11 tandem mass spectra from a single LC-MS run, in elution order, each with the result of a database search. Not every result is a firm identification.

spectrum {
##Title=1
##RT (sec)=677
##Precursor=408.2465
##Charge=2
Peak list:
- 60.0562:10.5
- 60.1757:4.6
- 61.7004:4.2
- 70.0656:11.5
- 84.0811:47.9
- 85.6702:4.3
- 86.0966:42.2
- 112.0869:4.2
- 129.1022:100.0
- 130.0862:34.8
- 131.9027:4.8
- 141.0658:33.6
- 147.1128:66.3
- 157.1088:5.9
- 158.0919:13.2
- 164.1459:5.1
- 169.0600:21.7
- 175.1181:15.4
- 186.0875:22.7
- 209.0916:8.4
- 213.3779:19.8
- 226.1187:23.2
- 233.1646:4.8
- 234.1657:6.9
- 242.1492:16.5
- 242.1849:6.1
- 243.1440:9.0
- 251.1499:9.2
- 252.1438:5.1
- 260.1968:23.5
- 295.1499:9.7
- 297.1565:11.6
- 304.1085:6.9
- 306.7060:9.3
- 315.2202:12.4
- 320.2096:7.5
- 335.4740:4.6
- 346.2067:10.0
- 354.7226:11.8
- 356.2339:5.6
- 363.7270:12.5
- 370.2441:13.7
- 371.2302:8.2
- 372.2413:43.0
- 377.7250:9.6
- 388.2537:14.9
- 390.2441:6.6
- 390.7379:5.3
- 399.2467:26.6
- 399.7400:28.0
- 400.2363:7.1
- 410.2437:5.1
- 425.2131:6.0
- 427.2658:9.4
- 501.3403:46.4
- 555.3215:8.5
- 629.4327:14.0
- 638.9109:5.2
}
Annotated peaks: no assignments
Candidate: no peptide assigned

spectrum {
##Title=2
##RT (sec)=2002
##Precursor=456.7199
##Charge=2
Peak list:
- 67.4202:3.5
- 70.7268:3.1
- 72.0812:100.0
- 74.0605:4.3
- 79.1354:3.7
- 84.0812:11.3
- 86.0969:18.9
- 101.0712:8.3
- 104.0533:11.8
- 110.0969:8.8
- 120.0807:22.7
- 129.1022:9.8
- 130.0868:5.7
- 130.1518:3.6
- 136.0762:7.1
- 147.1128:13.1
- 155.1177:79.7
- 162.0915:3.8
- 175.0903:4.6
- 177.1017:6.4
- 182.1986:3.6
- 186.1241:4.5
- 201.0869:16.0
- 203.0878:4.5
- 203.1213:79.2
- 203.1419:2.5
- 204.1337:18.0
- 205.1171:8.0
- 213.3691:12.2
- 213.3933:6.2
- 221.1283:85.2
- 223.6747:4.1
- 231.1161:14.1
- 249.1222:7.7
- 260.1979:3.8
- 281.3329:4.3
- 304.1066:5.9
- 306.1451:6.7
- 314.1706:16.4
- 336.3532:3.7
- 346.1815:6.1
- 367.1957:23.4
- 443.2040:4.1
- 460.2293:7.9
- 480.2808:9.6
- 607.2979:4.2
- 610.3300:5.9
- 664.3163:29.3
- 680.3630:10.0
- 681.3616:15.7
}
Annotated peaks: 346.1815 y4 | 460.2293 y5 +N | 607.2979 y6 +F | 664.3163 y7 +G | 249.1222 b2 +TF | 306.1451 b3 +G | 443.2040 y5-NH3 | 231.1161 b2-H2O | 74.0605 a1 | 221.1283 a2 | 120.0807 imm. F
Candidate: TFGFNGGGR [moderate, 75%]

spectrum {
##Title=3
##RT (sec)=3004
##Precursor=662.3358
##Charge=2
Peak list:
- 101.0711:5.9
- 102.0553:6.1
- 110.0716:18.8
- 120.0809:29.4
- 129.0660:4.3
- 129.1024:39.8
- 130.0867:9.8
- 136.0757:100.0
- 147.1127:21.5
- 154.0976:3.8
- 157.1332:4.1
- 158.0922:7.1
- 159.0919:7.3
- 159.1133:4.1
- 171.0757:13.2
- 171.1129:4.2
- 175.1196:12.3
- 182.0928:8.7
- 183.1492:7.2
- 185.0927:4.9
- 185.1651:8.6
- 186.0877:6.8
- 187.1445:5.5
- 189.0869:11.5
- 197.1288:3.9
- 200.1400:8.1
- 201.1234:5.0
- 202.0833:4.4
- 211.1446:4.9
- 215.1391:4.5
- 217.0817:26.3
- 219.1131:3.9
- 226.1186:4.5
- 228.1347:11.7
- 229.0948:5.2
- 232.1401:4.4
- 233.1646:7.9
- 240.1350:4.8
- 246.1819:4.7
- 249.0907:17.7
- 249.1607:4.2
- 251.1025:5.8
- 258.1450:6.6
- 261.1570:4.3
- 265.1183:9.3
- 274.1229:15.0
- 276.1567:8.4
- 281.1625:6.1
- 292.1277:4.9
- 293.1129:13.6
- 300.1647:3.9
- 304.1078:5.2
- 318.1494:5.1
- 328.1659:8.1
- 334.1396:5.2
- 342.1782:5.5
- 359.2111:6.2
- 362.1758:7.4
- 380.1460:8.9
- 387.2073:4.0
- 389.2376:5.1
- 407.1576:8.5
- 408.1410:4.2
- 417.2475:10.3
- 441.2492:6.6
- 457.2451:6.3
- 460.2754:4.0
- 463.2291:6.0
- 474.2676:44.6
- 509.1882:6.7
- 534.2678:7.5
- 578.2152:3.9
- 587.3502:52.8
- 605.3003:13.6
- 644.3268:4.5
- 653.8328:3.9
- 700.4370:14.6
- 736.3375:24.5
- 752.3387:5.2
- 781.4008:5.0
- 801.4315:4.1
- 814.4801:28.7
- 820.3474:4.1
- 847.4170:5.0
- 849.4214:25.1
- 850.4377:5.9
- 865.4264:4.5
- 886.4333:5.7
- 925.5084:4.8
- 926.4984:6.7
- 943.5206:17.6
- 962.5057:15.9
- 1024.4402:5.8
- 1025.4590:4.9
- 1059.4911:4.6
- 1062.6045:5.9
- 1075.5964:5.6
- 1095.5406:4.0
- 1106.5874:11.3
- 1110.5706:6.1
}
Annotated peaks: 147.1127 y1 +K | 246.1819 y2 +V | 417.2475 y4 +GN | 474.2676 y5 +G | 587.3502 y6 +L | 700.4370 y7 +I | 814.4801 y8 +N | 943.5206 y9 +E | 1106.5874 y10 +Y | 217.0817 b2 +TD | 380.1460 b3 +Y | 509.1882 b4 +E | 129.1024 y1-H2O | 130.0867 y1-NH3 | 457.2451 y5-NH3 | 925.5084 y9-H2O | 926.4984 y9-NH3 | 189.0869 a2 | 228.1347 internal LGG | 229.0948 internal GGN | 342.1782 internal LGGN | 407.1576 internal YEN | 408.1410 internal DYE | 102.0553 imm. E | 136.0757 imm. Y
Candidate: TDYENILGGNVK with an M+1 precursor [high, 90%]
Theoretical neutral mass: 1321.6514 Da
Share of listed intensity explained: 46%
Stretches of unproven order: T1-D2, G9-N10

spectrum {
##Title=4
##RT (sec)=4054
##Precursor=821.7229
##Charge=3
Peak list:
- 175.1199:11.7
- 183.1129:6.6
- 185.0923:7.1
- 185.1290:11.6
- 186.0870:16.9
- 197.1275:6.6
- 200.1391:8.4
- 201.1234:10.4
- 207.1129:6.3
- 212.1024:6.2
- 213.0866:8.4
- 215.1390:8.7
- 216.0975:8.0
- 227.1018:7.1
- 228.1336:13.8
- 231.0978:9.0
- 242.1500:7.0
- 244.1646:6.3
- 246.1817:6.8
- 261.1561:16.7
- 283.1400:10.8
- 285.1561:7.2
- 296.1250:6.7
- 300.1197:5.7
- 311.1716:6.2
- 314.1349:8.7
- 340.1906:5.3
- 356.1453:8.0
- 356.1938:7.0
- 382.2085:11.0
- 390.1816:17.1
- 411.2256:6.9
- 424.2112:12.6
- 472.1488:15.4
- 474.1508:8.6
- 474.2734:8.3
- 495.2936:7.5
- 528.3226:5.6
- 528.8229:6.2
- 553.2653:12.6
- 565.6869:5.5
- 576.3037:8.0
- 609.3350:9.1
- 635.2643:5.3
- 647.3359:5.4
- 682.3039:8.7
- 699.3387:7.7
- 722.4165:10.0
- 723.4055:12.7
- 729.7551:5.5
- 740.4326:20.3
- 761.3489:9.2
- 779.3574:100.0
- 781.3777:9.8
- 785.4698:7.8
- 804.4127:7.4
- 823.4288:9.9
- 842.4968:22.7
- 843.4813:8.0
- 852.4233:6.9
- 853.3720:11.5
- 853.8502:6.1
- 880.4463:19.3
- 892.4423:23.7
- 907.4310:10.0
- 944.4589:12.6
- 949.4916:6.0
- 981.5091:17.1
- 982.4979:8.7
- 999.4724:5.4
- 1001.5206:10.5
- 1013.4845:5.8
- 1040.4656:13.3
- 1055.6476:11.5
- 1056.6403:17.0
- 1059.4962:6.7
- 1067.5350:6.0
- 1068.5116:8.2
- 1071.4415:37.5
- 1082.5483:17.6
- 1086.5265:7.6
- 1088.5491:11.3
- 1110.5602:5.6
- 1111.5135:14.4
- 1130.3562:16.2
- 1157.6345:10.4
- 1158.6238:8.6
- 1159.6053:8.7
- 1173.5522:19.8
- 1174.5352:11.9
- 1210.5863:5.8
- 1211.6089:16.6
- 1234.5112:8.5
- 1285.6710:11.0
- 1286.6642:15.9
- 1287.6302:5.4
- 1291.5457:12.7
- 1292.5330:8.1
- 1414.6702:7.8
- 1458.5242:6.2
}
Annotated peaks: no assignments
Candidate: not identified

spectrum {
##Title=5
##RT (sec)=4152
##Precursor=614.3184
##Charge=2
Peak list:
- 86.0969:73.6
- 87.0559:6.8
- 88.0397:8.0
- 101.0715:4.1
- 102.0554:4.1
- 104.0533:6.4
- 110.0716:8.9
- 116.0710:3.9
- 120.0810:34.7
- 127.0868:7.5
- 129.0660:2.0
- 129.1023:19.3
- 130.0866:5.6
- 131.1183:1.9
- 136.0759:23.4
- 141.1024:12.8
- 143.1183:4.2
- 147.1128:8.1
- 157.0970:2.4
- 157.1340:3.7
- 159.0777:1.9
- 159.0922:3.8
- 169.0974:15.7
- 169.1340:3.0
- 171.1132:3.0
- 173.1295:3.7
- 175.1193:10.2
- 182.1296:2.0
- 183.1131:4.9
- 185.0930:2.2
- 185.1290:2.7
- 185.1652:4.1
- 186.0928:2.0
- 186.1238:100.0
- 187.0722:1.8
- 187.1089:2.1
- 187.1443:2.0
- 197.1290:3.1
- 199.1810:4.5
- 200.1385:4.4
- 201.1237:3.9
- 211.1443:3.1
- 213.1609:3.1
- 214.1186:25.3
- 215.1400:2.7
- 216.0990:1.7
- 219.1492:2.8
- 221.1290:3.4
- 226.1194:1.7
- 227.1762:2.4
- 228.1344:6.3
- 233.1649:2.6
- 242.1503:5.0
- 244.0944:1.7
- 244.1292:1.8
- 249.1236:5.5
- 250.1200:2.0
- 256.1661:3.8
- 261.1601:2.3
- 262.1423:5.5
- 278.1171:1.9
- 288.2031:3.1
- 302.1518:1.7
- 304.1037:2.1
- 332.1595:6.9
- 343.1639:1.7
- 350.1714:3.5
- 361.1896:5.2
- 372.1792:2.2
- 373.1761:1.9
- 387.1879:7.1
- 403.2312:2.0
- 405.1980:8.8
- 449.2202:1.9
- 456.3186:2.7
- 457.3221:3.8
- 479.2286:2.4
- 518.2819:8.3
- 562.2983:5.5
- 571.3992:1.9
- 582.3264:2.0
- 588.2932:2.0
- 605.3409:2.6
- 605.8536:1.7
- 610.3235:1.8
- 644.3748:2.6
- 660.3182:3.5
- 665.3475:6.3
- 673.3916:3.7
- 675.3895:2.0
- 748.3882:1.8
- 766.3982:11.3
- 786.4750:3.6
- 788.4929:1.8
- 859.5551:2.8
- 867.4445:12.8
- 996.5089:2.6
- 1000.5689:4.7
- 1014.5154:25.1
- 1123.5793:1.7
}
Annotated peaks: 147.1128 y1 +K | 262.1423 y2 +D | 867.4445 y7 | 1014.5154 y8 +F | 214.1186 b2 +VN | 361.1896 b3 +F | 129.1023 y1-H2O | 130.0866 y1-NH3 | 244.1292 y2-H2O | 996.5089 y8-H2O | 186.1238 a2 | 173.1295 internal SL-CO | 183.1131 internal SL-H2O | 201.1237 internal SL | 86.0969 imm. L/I | 87.0559 imm. N | 88.0397 imm. D | 102.0554 imm. E | 120.0810 imm. F | 136.0759 imm. Y
Candidate: VNFSLELYDK [very low, 30%]

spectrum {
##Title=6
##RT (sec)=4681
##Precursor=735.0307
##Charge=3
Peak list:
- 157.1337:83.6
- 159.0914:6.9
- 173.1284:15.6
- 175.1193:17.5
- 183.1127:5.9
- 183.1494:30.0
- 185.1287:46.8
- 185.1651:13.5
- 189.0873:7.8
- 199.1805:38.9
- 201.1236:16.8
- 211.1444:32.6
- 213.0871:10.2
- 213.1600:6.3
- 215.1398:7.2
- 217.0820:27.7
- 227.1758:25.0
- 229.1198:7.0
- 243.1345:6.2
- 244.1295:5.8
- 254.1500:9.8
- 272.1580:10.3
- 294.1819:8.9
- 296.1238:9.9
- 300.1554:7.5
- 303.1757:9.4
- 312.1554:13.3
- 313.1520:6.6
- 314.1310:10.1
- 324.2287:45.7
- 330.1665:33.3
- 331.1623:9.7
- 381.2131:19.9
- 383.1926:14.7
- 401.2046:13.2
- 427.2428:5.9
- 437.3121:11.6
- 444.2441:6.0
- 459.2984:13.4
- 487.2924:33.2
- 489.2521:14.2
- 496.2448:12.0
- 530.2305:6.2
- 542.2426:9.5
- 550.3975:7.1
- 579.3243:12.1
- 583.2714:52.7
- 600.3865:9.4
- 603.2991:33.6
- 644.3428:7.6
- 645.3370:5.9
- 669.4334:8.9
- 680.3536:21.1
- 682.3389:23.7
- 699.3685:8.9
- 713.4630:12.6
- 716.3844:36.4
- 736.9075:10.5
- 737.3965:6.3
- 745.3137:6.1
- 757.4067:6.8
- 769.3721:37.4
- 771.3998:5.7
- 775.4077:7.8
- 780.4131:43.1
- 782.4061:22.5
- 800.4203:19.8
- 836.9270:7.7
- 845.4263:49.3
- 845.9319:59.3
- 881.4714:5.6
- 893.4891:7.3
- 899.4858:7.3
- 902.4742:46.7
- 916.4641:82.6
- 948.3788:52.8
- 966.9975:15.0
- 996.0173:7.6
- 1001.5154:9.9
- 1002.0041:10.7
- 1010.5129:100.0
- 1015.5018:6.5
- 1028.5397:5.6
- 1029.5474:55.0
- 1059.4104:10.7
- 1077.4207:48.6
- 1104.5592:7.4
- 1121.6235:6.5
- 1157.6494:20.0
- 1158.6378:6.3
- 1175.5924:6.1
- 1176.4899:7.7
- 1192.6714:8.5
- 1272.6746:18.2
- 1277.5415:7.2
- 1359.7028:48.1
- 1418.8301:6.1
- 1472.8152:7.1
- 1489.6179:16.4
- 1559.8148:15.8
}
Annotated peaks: no assignments
Candidate: unidentified

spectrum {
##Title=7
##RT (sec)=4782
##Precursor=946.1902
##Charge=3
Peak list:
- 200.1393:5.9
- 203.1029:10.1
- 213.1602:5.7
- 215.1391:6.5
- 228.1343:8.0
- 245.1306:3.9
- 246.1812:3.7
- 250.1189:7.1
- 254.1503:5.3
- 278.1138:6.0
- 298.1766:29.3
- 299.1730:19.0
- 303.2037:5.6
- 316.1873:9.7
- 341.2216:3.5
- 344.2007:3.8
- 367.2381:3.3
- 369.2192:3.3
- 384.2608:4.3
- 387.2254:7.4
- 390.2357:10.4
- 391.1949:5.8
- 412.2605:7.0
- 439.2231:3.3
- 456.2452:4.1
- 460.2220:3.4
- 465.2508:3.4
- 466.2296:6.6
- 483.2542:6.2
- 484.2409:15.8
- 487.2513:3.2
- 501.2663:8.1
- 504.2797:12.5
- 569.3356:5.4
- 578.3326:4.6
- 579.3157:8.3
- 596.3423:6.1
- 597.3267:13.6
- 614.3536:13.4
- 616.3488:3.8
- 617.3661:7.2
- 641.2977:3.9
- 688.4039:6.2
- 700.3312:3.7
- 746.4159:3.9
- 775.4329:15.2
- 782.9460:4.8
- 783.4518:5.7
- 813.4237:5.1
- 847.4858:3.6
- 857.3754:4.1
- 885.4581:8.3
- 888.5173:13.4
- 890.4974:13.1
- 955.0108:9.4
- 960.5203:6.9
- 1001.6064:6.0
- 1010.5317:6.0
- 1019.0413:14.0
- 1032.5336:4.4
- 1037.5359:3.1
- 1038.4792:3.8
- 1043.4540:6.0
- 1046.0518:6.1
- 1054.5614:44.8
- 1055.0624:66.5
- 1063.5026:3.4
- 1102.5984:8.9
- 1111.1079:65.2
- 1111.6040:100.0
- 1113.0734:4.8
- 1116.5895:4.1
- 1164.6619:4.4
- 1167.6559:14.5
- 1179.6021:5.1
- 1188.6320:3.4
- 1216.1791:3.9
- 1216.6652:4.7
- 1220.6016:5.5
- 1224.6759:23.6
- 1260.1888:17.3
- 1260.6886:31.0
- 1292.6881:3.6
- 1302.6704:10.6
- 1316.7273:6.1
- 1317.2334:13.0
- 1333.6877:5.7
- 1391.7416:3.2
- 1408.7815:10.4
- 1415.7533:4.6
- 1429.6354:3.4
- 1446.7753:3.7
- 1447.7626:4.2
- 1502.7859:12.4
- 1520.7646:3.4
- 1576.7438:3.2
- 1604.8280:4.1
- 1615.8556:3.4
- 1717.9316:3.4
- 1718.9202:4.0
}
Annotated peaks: no assignments
Candidate: no confident match

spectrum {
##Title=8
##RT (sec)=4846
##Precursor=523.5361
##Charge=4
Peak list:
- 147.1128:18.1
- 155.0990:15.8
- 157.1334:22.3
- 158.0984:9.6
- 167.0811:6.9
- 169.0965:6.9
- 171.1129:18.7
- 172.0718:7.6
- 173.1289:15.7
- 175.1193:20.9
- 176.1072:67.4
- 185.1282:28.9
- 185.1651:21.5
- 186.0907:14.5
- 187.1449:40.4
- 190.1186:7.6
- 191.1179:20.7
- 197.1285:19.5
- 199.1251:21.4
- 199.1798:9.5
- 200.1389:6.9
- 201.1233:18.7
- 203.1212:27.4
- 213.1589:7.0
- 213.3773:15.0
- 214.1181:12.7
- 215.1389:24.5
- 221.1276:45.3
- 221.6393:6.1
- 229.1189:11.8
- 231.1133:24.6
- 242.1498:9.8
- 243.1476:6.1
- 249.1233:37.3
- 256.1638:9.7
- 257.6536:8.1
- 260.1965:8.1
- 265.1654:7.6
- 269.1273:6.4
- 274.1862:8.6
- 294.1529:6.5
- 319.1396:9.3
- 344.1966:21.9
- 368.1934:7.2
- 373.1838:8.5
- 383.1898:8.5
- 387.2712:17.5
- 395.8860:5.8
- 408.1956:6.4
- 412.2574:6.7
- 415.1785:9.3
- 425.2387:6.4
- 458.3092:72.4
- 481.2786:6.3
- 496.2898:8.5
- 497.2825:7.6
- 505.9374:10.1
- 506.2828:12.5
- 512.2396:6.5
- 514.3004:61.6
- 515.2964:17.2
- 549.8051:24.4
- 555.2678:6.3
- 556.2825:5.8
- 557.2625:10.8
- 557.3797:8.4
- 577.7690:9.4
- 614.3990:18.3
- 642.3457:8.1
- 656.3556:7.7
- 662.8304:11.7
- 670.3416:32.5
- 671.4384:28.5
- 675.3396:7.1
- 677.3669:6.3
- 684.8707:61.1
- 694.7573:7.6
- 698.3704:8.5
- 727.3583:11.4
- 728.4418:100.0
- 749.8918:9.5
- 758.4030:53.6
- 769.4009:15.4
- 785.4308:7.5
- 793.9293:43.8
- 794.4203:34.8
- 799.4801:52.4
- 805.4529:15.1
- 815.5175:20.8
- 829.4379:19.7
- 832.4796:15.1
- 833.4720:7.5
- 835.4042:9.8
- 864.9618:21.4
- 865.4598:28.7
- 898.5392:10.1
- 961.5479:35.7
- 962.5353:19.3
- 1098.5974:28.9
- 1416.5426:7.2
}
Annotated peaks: no assignments
Candidate: unknown

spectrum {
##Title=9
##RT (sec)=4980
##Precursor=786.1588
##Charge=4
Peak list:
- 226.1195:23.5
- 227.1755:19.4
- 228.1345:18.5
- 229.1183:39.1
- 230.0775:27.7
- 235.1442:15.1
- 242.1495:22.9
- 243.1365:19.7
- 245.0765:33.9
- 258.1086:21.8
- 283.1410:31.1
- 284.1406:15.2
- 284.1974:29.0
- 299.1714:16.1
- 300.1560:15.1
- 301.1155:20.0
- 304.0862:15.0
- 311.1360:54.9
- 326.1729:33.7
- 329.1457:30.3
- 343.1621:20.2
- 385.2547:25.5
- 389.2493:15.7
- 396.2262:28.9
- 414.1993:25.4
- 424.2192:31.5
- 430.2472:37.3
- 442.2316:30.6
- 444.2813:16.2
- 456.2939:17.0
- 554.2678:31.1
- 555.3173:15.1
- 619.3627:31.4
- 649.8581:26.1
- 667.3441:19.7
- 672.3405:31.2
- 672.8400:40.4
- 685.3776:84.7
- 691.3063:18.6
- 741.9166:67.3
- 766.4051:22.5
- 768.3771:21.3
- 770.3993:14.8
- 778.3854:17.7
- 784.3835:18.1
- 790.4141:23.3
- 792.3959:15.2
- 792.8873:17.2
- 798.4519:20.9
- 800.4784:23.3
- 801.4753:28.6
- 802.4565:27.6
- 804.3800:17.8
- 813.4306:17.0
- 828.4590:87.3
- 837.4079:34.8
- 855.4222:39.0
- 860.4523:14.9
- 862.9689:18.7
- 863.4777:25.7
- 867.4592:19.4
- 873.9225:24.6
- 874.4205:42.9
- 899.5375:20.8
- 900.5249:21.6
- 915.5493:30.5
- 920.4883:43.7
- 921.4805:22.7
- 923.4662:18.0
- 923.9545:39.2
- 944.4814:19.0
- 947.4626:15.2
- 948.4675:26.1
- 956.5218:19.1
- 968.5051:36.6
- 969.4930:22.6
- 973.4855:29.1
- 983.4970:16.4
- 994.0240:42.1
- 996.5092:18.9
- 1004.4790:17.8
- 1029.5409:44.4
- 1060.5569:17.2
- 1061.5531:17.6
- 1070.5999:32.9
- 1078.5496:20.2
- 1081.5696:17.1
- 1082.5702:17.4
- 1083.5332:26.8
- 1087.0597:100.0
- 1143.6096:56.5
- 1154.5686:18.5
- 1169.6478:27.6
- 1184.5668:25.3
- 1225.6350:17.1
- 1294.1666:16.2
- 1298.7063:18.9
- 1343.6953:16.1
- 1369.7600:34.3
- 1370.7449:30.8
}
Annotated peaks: no assignments
Candidate: no reliable match

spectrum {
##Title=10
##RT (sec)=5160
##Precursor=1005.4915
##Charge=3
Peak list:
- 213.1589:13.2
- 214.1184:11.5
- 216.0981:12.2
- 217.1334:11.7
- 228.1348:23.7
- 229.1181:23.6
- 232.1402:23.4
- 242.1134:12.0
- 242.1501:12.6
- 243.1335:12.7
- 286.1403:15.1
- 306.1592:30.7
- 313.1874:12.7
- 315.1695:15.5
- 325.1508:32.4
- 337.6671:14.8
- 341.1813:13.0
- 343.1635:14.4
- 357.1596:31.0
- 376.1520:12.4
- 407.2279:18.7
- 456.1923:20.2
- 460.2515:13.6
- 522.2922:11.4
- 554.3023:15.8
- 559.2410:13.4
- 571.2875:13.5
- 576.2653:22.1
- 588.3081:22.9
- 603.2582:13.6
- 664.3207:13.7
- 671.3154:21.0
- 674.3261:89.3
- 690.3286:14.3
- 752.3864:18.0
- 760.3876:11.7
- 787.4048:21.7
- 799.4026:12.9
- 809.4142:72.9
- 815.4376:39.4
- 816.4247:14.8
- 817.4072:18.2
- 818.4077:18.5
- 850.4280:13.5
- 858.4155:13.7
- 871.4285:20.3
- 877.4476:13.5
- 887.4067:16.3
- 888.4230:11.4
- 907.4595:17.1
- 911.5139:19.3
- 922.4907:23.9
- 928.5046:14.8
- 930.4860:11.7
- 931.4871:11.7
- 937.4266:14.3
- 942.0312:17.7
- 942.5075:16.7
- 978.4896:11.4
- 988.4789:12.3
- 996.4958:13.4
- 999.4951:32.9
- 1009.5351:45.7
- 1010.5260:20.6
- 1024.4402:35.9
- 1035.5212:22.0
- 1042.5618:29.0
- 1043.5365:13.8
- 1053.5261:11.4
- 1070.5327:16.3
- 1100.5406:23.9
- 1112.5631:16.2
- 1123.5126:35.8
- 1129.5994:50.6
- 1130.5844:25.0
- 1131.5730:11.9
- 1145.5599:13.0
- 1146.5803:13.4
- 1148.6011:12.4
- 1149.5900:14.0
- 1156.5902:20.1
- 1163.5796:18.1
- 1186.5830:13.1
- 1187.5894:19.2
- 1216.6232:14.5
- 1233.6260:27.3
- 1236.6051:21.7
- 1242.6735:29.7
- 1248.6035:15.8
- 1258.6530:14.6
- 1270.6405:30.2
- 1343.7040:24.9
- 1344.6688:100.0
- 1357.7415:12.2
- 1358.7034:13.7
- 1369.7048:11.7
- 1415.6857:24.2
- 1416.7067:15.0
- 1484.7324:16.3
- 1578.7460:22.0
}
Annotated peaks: 752.3864 y7 | 809.4142 y8 +G | 922.4907 y9 +I | 1009.5351 y10 +S | 1156.5902 y11 +F | 1270.6405 y12 +N | 1369.7048 y13 +V | 1484.7324 y14 +D | 286.1403 b3 +GVE | 988.4789 b9 | 1070.5327 b10-NH3 | 999.4951 parent-H2O^3
Candidate: GVEVDLNFNVVNTEDVNFSIGGNFSTVK [high, 90%]
Theoretical neutral mass: 3013.4669 Da
Share of listed intensity explained: 15%
Stretches of unproven order: G1-E3, V4-N9, V10-E14, G22-K28

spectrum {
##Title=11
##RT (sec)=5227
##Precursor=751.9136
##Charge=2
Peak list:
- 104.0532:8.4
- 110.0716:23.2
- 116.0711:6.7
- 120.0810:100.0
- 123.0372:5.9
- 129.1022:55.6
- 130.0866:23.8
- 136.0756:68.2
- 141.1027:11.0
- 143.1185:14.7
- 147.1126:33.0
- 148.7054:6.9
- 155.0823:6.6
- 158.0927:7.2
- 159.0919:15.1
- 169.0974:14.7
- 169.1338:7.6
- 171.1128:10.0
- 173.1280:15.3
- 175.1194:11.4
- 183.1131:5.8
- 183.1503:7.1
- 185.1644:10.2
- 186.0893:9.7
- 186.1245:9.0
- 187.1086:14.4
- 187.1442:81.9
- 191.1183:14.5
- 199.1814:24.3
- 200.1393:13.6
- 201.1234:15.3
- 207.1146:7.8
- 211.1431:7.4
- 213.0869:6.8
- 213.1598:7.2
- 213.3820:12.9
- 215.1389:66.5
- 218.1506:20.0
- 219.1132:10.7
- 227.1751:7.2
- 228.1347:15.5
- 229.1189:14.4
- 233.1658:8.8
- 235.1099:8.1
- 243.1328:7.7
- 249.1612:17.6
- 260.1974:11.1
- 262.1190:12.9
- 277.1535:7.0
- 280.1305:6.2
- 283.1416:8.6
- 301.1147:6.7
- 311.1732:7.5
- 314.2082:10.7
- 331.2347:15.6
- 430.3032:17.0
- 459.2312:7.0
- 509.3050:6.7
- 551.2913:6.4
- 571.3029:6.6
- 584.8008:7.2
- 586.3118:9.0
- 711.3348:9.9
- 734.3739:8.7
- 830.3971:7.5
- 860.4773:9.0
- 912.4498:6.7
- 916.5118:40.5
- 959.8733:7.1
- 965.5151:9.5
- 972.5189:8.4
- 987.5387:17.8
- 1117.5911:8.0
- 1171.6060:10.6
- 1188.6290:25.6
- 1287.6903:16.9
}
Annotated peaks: no assignments
Candidate: no confident match

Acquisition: Species sampled: Maribacter sp. MAR_2009_72. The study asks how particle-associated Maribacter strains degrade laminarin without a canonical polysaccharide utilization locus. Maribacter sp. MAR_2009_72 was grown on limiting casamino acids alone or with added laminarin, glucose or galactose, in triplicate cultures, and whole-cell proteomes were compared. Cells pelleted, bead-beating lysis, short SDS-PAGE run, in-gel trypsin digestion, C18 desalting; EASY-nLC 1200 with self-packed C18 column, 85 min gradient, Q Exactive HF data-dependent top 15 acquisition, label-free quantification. The peptides come from proteins digested with trypsin. How were the spectra acquired? On Q Exactive HF, using HCD.